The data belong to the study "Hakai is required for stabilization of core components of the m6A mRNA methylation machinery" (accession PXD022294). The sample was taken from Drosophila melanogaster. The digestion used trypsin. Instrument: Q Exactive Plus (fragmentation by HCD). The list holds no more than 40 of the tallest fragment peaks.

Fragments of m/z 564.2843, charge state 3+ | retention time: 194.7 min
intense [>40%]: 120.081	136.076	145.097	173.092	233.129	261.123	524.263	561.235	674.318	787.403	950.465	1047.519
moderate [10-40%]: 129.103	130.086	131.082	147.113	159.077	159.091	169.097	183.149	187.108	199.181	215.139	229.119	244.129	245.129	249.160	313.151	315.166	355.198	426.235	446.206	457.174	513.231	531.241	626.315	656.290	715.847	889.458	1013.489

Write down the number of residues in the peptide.
A total of 15 residues.

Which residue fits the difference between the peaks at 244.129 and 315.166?
Spacing 71.037 -> alanine (A), residue mass 71.037.

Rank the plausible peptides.
- TAAAESLPYLLDC(nem)AK [almost certain]

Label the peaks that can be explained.
y(1) 147.113
y(3) 446.206
y(4) 561.235
y(5) 674.318
y(6) 787.403
y(7) 950.465
y(8) 1047.519
y(8)^2 524.263
b(2) 173.092
b(3) 244.129
b(4) 315.166
b(6) 531.241
y(1)-H2O 129.103
y(1)-NH3 130.086
y(12)-NH3^2 715.847
b(6)-H2O 513.231
b(7)-H2O 626.315
a(2) 145.097
internal LD 229.119
internal PY-CO 233.129
internal PY 261.123
internal LDC(nem) 457.174
Imm-Y 136.076

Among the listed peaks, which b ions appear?
b2, b3, b4 and b6.